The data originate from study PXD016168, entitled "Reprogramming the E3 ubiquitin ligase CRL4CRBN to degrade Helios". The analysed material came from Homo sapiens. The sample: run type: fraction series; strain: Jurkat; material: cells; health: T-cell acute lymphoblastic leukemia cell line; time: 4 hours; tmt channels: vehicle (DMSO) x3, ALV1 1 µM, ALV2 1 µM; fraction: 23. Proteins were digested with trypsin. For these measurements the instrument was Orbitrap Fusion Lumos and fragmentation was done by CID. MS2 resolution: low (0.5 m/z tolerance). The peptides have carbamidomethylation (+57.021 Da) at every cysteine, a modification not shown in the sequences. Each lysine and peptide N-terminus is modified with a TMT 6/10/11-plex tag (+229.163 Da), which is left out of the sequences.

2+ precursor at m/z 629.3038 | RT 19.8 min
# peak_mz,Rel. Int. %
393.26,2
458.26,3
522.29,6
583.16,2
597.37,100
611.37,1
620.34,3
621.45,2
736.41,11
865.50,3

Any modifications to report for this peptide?
Yes. What should be reported: oxidation on M6.

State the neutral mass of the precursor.
Applying (m/z − 1.00728) × 2 yields 1256.593 Da.

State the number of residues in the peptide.
Residues: 8.

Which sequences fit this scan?
YVEDEM(+15.99)AR
Probability: 99%

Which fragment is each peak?
  522.29 y4
  736.41 b4

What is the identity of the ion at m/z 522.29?
m/z 522.29 is labelled y4, which refers to the last 4 residues (EMAR), charge 1+.

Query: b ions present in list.
b4.

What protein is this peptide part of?
Structural maintenance of chromosomes flexible hinge domain-containing protein 1 (SMCHD1, A6NHR9), residues 681 to 688.